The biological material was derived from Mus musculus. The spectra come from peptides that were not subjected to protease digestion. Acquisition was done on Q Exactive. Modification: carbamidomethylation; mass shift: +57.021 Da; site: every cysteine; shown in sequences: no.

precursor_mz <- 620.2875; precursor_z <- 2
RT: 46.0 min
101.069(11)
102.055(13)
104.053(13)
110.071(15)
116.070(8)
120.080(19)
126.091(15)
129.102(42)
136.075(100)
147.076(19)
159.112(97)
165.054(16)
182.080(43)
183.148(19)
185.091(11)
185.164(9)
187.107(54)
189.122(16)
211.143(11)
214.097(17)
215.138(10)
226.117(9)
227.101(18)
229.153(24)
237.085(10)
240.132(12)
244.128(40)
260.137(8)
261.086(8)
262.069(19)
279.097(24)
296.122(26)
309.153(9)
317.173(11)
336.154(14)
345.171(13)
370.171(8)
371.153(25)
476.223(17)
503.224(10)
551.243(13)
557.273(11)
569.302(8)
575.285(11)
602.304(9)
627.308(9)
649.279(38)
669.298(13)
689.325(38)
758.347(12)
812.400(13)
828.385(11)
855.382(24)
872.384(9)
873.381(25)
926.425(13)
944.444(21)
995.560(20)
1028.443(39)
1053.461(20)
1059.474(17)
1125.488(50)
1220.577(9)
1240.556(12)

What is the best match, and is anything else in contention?
SVMKENPSANY (prob. 99%)

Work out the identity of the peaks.
m/z 102.055: Imm-E
m/z 104.053: Imm-M
m/z 136.075: Imm-Y
m/z 159.112: a_2
m/z 182.080: y_1
m/z 187.107: b_2
m/z 279.097: y_2-NH3
m/z 296.122: y_2
m/z 370.171: internal NPSA
m/z 503.224: internal MKEN
m/z 551.243: y_5
m/z 557.273: b_5-H2O
m/z 575.285: b_5
m/z 689.325: b_6
m/z 944.444: b_9
m/z 1053.461: y_9

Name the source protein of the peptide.
Sulfotransferase 1 family member D1 (Sult1d1, Q3UZZ6), residues 230 to 240.

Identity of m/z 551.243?
Peak at m/z 551.243, assigned y_5: the last 5 residues (PSANY), charge 1+.

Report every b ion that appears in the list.
b2, b5, b6 and b9.

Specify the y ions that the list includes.
y1, y2, y5 and y9.